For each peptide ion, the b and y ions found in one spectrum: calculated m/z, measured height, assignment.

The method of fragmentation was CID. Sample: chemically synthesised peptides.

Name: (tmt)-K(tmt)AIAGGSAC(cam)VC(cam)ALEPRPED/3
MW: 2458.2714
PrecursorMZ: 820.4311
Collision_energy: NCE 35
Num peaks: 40
294.218 1 b1++
329.736 2 b2++
360.140 1 y3
386.278 5 b3++
421.797 4 b4++
450.308 2 b5++
478.818 2 b6++
516.241 1 y4
522.334 8 b7++
543.748 3 y9++
557.853 9 b8++
587.428 5 b1
593.282 100 y10++
613.294 47 y5
637.868 23 b9++
658.465 2 b2
673.297 4 y11++
687.402 12 b10++
742.337 11 y6
752.332 1 y13++
767.418 19 b11++
771.549 5 b3
802.936 17 b12++
809.353 1 y15++
842.586 2 b4
855.421 7 y7
859.478 18 b13++
899.608 2 b5
924.000 54 b14++
926.458 8 y8
956.629 2 b6
1043.661 2 b7
1050.577 4 b16++
1086.488 15 y9
1114.698 4 b8
1185.557 7 y10
1274.729 2 b9
1345.588 3 y11
1373.797 2 b10
1416.625 1 y12

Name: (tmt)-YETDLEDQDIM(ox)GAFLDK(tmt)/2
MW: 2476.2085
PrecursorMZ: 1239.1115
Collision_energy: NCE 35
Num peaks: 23
376.276 29 y1
393.234 6 b1
491.303 12 y2
522.276 12 b2
604.387 12 y3
623.324 6 b3
738.351 71 b4
751.455 18 y4
851.435 18 b5
879.514 24 y6
980.477 29 b6
1026.549 12 y7
1095.504 100 b7
1139.633 29 y8
1223.563 6 b8
1338.590 65 b9
1382.719 24 y10
1451.674 24 b10
1497.746 12 y11
1598.709 6 b11
1626.788 6 y12
1726.768 6 b13
1739.872 18 y13

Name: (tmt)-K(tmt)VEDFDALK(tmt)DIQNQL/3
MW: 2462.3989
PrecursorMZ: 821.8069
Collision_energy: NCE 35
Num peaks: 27
343.752 2 b2++
374.203 2 y3
408.273 10 b3++
465.787 64 b4++
502.262 2 y4
539.321 5 b5++
587.428 7 b1
596.834 74 b6++
615.346 5 y5
632.353 26 b7++
686.497 2 b2
688.895 14 b8++
730.373 12 y6
867.524 55 b9++
925.037 100 b10++
930.566 7 b4
981.579 71 b11++
1045.609 86 b12++
1087.631 12 y7
1102.630 24 b13++
1166.659 5 b14++
1192.661 10 b6
1200.715 2 y8
1263.698 2 b7
1271.752 14 y9
1376.783 2 b8
1533.847 7 y11

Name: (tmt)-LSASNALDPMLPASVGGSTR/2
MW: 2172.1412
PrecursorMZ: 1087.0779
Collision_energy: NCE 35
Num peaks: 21
343.254 1 b1
430.286 2 b2
477.242 1 y5
501.323 2 b3
588.355 2 b4
663.342 1 y7
702.398 6 b5
773.435 8 b6
831.432 16 y9
886.520 8 b7
944.516 3 y10
1001.547 84 b8
1172.609 100 y12
1229.640 3 b10
1287.636 7 y13
1342.724 7 b11
1400.720 3 y14
1471.757 2 y15
1585.800 1 y16
1672.832 1 y17
1830.901 2 y19

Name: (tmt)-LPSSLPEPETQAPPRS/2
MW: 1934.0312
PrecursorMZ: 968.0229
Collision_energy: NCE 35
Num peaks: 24
343.254 25 b1
440.307 2 b2
456.257 9 y4
491.751 1 y9++
527.294 7 y5
614.371 17 b4
655.352 2 y6
727.455 28 b5
756.400 18 y7
796.899 6 y15++
824.508 1 b6
885.442 2 y8
915.502 10 b15++
953.551 29 b7
982.495 41 y9
1111.538 3 y10
1179.646 9 b9
1208.591 79 y11
1280.694 1 b10
1321.675 11 y12
1408.707 10 y13
1479.789 11 b12
1495.739 4 y14
1592.792 100 y15

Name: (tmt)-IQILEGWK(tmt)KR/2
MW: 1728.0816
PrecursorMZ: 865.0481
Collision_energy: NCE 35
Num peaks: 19
343.254 48 b1
471.313 83 b2
516.811 1 y6++
573.353 4 y7++
584.397 64 b3
660.472 28 y3
697.481 69 b4
713.945 11 b8++
826.524 100 b5
846.551 65 y4
883.545 28 b6
903.573 71 y5
1032.615 50 y6
1069.624 35 b7
1145.699 59 y7
1258.783 28 y8
1386.842 45 y9
1426.882 2 b8
1554.977 5 b9

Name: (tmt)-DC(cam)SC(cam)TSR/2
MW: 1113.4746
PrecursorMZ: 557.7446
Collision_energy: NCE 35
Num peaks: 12
175.119 28 y1
262.151 6 y2
345.197 66 b1
363.199 8 y3
505.228 27 b2
523.229 20 y4
592.260 36 b3
610.261 24 y5
752.290 44 b4
770.292 100 y6
853.338 49 b5
940.370 37 b6

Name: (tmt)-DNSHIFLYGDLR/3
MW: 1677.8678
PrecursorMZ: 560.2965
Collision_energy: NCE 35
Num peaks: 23
175.119 2 y1
288.203 49 y2
342.169 43 b4++
345.197 2 b1
398.711 32 b5++
459.240 3 b2
460.251 8 y4
472.245 31 b6++
498.779 1 y8++
528.787 29 b7++
546.272 11 b3
610.825 13 y10++
623.315 21 y5
638.830 4 b9++
667.846 2 y11++
683.331 20 b4
696.343 100 b10++
736.399 18 y6
752.885 1 b11++
796.415 6 b5
883.467 33 y7
943.484 2 b6
996.551 5 y8

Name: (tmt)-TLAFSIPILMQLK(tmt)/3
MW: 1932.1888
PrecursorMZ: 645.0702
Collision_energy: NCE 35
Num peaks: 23
245.184 1 y2++
309.213 1 y3++
374.733 1 y4++
376.276 100 y1
431.275 9 y5++
444.302 3 b2
487.817 1 y6++
489.360 41 y2
515.339 6 b3
536.344 44 y7++
592.886 7 y8++
617.418 43 y3
636.402 31 y9++
662.407 4 b4
709.936 3 y10++
748.459 15 y4
749.440 7 b5
801.996 1 y12++
861.543 6 y5
862.524 47 b6
1071.680 6 y7
1072.660 9 b8
1185.745 7 b9

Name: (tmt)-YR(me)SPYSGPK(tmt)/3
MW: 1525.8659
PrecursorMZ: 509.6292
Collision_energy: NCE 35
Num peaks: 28
188.642 5 y1++
237.168 40 y2++
265.679 10 y3++
282.179 22 b2++
309.195 3 y4++
325.695 26 b3++
374.221 2 b4++
376.276 53 y1
390.726 7 y5++
393.234 25 b1
439.253 8 y6++
455.753 18 b5++
473.328 100 y2
482.769 13 y7++
499.269 93 b6++
527.780 24 b7++
530.350 66 y3
563.350 2 b2
567.827 3 y8++
576.306 9 b8++
617.382 83 y4
650.382 3 b3
780.445 12 y5
877.498 30 y6
910.498 5 b5
964.530 7 y7
997.530 4 b6
1054.552 7 b7

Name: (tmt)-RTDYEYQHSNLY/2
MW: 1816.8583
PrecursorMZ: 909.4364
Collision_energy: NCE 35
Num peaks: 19
386.271 3 b1
593.291 7 b7++
602.346 36 b3
633.299 11 y5
661.820 22 b8++
705.336 12 b9++
761.358 5 y6
762.357 100 b10++
765.409 5 b4
818.899 70 b11++
894.452 17 b5
924.421 4 y7
1053.464 2 y8
1057.515 10 b6
1185.574 27 b7
1216.527 18 y9
1322.633 7 b8
1409.665 1 b9
1432.602 2 y11

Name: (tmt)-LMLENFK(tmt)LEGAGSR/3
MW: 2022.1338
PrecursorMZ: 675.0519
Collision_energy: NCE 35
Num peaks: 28
262.151 2 y2
319.172 4 y3
343.254 32 b1
390.210 4 y4
447.231 92 y5
474.295 38 b2
523.811 9 y8++
576.274 19 y6
587.379 23 b3
597.346 23 y9++
654.367 79 y10++
667.899 36 b7++
689.358 21 y7
716.421 38 b4
718.888 13 y11++
724.441 51 b8++
775.430 45 y12++
788.962 100 b9++
817.473 36 b10++
830.464 15 b5
840.951 66 y13++
852.992 23 b11++
881.502 15 b12++
925.018 79 b13++
977.533 8 b6
1046.616 4 y8
1193.684 8 y9
1307.727 2 y10

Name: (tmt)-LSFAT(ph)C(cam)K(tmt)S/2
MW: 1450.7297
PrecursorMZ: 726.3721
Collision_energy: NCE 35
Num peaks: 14
343.254 27 b1
402.680 2 y4++
430.286 15 b2
463.308 12 y2
555.249 3 y7++
577.355 15 b3
623.338 100 y3
648.392 25 b4
673.851 28 b7++
804.352 4 y4
829.406 2 b5
875.390 5 y5
1022.458 6 y6
1109.490 13 y7